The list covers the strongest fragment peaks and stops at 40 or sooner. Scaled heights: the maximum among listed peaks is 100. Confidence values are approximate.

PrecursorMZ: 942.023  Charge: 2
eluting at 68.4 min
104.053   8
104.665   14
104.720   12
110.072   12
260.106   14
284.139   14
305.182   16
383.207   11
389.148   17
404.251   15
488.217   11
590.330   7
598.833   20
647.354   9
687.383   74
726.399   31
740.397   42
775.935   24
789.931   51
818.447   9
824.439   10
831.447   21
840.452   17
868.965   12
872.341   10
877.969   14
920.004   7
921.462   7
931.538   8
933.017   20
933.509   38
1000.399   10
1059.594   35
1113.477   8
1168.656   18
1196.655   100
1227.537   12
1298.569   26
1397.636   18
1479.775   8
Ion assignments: {"305.182": "y3 +TGK", "404.251": "y4 +V", "590.330": "y5 +W", "687.383": "y6 +P", "824.439": "y7 +H", "818.447": "b7", "931.538": "b8 +L", "1059.594": "b9 +Q", "1196.655": "b10 +H", "598.833": "b10^2", "647.354": "b11^2 +P", "1479.775": "b12 +W", "740.397": "b12^2", "789.931": "b13^2 +V", "840.452": "b14^2 +T", "868.965": "b15^2 +G", "831.447": "b14-H2O^2", "1168.656": "a10", "933.017": "precursor-H2O^2", "933.509": "precursor-NH3^2", "284.139": "internal-PW", "383.207": "internal-PWV", "110.072": "immonium H"}
ID: RLTTFQALQHPWVTGK
Certainty: near certain, 99%
Runners-up: -
Modifications: none
Matched intensity: 70%
Backbone bonds with an ion: 9 of 15
Taxon: Mus musculus
Measured neutral mass: 1882.031 Da
Likely interfering peptide: MQEVVANLQYDDGSGMK (2+, m/z 942.93): b2 260.106, b3 389.148, b4 488.217, y8 872.341, y9 1000.399, y11 1227.537, y12 1298.569, y13 1397.636

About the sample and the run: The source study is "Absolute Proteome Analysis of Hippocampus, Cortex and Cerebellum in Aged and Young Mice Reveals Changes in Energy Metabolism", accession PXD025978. Species of origin: Mus musculus. Sample conditions: strain: C57BL/10J; extract: SDS lysate, MED FASP LysC and trypsin digest. Proteins were proteolysed with trypsin. Data were collected with HCD fragmentation on Q Exactive HF.